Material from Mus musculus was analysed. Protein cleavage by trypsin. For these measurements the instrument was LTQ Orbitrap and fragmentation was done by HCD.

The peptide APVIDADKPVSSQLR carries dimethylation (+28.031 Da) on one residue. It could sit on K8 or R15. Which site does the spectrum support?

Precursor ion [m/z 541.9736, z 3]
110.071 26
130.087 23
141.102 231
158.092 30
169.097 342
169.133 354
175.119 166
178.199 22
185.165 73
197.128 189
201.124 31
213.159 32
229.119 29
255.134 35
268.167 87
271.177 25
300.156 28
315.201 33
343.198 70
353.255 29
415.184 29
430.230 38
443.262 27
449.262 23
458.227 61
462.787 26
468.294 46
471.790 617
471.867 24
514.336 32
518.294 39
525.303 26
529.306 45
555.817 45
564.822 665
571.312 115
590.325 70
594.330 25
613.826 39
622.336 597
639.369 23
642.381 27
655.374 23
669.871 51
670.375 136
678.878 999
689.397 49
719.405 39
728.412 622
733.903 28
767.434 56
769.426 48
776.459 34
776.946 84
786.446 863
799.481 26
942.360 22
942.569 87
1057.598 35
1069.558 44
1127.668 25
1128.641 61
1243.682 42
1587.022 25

K8 bears the modification, and the peptide is APVIDADK(me2)PVSSQLR. Placement on K8 fits y1 at 175.119, y5 at 590.325 and y7 at 786.446; placement on R15 does not.

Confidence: very likely
Fragment ions: a2 = 141.10 | y1-NH3 = 158.09 | b2 = 169.10 | internal PV-CO = 169.13 | y1 = 175.12 | internal VI-CO = 185.17 | internal PV = 197.13 | internal ID-CO = 201.12 | internal VI = 213.16 | internal ID = 229.12 | b3 = 268.17 | y2-NH3 = 271.18 | internal IDA = 300.16 | internal ADK(me2) = 343.20 | internal K(me2)PV = 353.26 | internal IDAD = 415.18 | internal DADK(me2) = 458.23 | y8-H2O 2+ = 462.79 | y8 2+ = 471.79 | y14 3+ = 518.29 | y9 2+ = 529.31 | y10-H2O 2+ = 555.82 | y10 2+ = 564.82 | y5 = 590.33 | y11-NH3 2+ = 613.83 | y11 2+ = 622.34 | y12-H2O 2+ = 669.87 | y12 2+ = 678.88 | y6 = 689.40 | y13-H2O 2+ = 719.41 | y13 2+ = 728.41 | y7-NH3 = 769.43 | y14 2+ = 776.95 | y7 = 786.45 | y8 = 942.57 | y9 = 1057.60 | y10 = 1128.64